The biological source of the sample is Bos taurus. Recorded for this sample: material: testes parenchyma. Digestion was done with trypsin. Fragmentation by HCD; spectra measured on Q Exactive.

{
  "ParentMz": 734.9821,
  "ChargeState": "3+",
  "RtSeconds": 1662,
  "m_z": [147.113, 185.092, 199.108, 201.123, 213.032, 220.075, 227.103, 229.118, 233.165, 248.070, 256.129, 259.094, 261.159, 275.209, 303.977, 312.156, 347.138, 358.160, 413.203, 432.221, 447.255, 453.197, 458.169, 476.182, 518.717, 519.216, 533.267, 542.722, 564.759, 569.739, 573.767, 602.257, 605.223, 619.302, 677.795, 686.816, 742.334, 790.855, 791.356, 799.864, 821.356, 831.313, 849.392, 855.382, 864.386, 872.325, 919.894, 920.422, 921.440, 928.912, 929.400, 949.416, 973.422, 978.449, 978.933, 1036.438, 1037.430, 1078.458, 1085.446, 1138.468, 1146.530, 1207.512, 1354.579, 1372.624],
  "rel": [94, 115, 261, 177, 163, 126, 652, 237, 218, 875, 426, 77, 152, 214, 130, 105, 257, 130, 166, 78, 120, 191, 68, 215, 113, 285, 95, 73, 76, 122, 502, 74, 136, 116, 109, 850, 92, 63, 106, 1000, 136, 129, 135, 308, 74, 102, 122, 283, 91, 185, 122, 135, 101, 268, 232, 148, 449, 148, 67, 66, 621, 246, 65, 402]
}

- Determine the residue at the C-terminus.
  That is lysine (K).

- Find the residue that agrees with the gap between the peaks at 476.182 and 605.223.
  Taking the difference yields 129.041, in agreement with glutamate (E), residue mass 129.043.

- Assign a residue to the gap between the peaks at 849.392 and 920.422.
  The residue matching the gap of 71.030 is alanine (A), residue mass 71.037.

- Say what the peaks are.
  147.113 → y(1) +K
275.209 → y(2) +K
447.255 → y(4) +GD
619.302 → y(6) +GD
849.392 → y(8) +TE
920.422 → y(9) +A
1146.530 → y(11) +PE
573.767 → y(11)++
1372.624 → y(13) +PE
686.816 → y(13)++
799.864 → y(15)++ +PE
864.386 → y(16)++ +E
928.912 → y(17)++ +E
978.449 → y(18)++ +V
248.070 → b(2) +SC[+57.0215]
347.138 → b(3) +V
476.182 → b(4) +E
605.223 → b(5) +E
831.313 → b(7) +PE
564.759 → y(11)-H2O++
742.334 → y(14)-H2O++
790.855 → y(15)-H2O++
791.356 → y(15)-NH3++
855.382 → y(16)-H2O++
919.894 → y(17)-H2O++
458.169 → b(4)-H2O
220.075 → a(2)
199.108 → int. EP-CO
201.123 → int. VE-CO
227.103 → int. EP
229.118 → int. VE
259.094 → int. EE
358.160 → int. VEE
453.197 → int. EPEP

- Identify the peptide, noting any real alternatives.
  SC[+57.0215]VEEPEPEPEATEGDGDKK (confident, 99%)